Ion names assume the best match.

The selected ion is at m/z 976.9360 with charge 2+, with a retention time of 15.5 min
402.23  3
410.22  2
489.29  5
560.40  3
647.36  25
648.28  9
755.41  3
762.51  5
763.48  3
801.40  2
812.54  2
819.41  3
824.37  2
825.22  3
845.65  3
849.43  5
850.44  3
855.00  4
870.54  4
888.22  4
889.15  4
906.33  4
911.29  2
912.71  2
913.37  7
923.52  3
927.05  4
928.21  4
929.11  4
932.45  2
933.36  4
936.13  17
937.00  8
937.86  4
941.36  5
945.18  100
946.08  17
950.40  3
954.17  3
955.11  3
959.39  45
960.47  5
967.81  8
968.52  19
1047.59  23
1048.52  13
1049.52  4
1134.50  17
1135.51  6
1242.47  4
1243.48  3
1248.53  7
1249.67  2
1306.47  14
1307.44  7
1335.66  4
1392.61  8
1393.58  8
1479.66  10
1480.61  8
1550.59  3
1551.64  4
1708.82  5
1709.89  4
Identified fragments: [(402.23, "y3 +VQR"), (489.29, "y4 +S"), (560.40, "y5 +A"), (647.36, "y6 +S"), (762.51, "y7 +D"), (849.43, "y8 +S"), (950.40, "y9 +T"), (1047.59, "y10 +P"), (1134.50, "y11 +S"), (1248.53, "y12 +N"), (1335.66, "y13 +S"), (1392.61, "y14 +G"), (1479.66, "y15 +S"), (1708.82, "y18 +GTA"), (855.00, "y18++"), (819.41, "b9"), (906.33, "b10 +S"), (1306.47, "b14"), (1393.58, "b15 +S"), (1551.64, "b17 +AS"), (932.45, "y9-H2O"), (933.36, "y9-NH3"), (801.40, "b9-H2O"), (967.81, "precursor-H2O++"), (648.28, "y6 iso1"), (763.48, "y7 iso1"), (850.44, "y8 iso1"), (1048.52, "y10 iso1"), (1135.51, "y11 iso1"), (1249.67, "y12 iso1"), (1307.44, "b14 iso1"), (1480.61, "y15 iso1"), (1709.89, "y18 iso1")]
Candidate: PM[+15.9949]GTASGSNSPTSDSASVQR
Posterior probability: 0.99
Mods: oxidation on M2
Molecular formula: C75H125N25O34S
Mass error: +1.7 ppm
Intensity explained: 44%
Bonds covered: 14 of 19
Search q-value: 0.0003
Observed mass: 1951.857 Da
Peptide ends: one end was not made by the enzyme
Order not shown by the fragments: P1-M2, G3-A5, V18-R20

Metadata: Recorded for this sample: run type: standard; material: synthetic tryptic peptide pool. MS/MS on Orbitrap Fusion ETD, fragmentation by CID. Expect fragment mass errors of up to 0.5 m/z. The peptides are synthetic standards.